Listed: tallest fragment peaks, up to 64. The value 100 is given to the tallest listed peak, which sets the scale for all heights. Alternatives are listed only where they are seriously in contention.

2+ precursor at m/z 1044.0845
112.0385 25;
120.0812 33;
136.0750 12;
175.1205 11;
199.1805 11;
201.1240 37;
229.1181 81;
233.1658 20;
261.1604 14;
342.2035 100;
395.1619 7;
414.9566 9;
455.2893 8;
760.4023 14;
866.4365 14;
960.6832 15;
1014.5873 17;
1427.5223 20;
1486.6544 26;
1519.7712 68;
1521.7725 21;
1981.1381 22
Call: DIIIIPGYGMALSQAQGLVK (probable, 90%)
Modified residues: none; Chemical formula: C95H159N23O27S; Intensity explained: 58%; Bonds covered: 5 of 19; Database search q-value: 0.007; Protein match: proton-translocating NAD(P)(+) transhydrogenase (pntB, S5ZVB0); Precursor neutral mass: 2086.154 Da; Residues the ladder does not order: D1-I2, P6-M10, A11-K20
Fragment ions: 136.0750 (immonium Y); 201.1240 (a(2)); 229.1181 (b(2)); 342.2035 (b(3)); 455.2893 (b(4)); 760.4023 (y(15)^2); 1014.5873 (y(10)); 1519.7712 (y(15))

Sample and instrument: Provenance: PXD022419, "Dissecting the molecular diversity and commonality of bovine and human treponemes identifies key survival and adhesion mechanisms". Conditions of this sample: organism: Treponema pedis; material: cell pellet. Proteolysis was carried out with trypsin. Spectra from Q Exactive.